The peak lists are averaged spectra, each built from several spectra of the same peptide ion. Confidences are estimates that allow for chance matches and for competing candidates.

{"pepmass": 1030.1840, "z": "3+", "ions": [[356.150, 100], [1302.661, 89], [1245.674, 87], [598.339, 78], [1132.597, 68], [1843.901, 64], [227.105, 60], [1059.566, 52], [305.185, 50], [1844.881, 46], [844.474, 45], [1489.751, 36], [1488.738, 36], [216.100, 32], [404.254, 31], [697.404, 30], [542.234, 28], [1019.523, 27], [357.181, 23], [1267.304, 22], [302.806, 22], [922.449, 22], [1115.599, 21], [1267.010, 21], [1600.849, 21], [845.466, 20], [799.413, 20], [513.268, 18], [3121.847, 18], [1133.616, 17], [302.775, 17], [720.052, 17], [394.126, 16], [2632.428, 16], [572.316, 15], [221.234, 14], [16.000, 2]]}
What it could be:
* VKNELSQYGILPEEWGGESQFVH[+57.0215]VSAK (0.99)
Mods: carbamidomethylation on H23 | Intensity explained: 85% | Protein's organism: Escherichia coli | Residues whose order the peaks leave open: V1-Q7, Y8-G9, P12-E14, G17-E18, S19-Q20, S25-K27
Interpreted peaks: 216.100 -> internal SQ, 227.105 -> internal PE, 305.185 -> y3, 356.150 -> internal PEE, 357.181 -> internal NEL, 404.254 -> y4, 542.234 -> internal PEEW, 598.339 -> y5, 697.404 -> y6, 799.413 -> b7, 844.474 -> y7, 845.466 -> y7+i, 922.449 -> b16²⁺, 1019.523 -> b9, 1059.566 -> y9, 1115.599 -> b10-NH3, 1132.597 -> b10, 1133.616 -> b10+i, 1245.674 -> b11, 1302.661 -> y12, 1488.738 -> y13, 1489.751 -> y13+i, 1600.849 -> b14, 1843.901 -> b16, 1844.881 -> b16+i

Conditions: The sample was taken from Escherichia coli. For these spectra the fragmentation method was HCD.